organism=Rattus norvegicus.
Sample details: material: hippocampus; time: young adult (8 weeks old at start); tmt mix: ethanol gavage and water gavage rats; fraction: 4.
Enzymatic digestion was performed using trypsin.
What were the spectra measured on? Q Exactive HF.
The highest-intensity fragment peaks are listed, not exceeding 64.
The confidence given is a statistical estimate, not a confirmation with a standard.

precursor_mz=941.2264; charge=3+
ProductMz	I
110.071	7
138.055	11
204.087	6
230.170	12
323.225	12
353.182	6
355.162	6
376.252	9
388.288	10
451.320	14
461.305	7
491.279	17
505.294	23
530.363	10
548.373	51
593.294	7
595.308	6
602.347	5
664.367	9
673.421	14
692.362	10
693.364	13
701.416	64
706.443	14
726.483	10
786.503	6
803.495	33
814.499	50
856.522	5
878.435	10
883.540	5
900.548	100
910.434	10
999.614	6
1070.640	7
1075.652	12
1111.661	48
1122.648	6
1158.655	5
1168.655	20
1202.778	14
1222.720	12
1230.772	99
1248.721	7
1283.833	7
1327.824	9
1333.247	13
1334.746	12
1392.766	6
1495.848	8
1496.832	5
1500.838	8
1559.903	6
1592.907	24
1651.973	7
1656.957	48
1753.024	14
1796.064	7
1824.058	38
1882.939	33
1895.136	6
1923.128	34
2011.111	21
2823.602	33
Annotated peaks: internal PPGT at 353.182, b1 at 376.252, y1 at 451.320, b2 at 505.294, y2-H2O at 530.363, y2 at 548.373, internal PPPETA at 593.294, internal PPETAV at 595.308, b3 at 602.347, a4 at 673.421, b4 at 701.416, y4 at 706.443, internal PVPK(tmtpro) at 726.483, y5 at 803.495, y6 at 900.548, y7 at 999.614, a6 at 1202.778, b6 at 1230.772, b7 at 1327.824
Putative IDs:
#1 (tmtpro)-AEPVPK(tmtpro)PPPETAVPPGTPK(tmtpro) | very strong
PTMs: a TMTpro tag on the N-terminus, a TMTpro tag on K6 and a TMTpro tag on K19 | Formula: C112[13C]21H216N24[15N]6O35 | Theoretical neutral mass: 2820.6571 Da | Cleavages seen: 12 of 18 | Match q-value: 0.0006 | Protein: Protein bassoon (Bsn, O88778) | Residues: 613-631 | Taxon: Rattus norvegicus | Measured neutral mass: 2820.657 Da | Order not shown by the fragments: P5-K6, P8-A12, G16-T17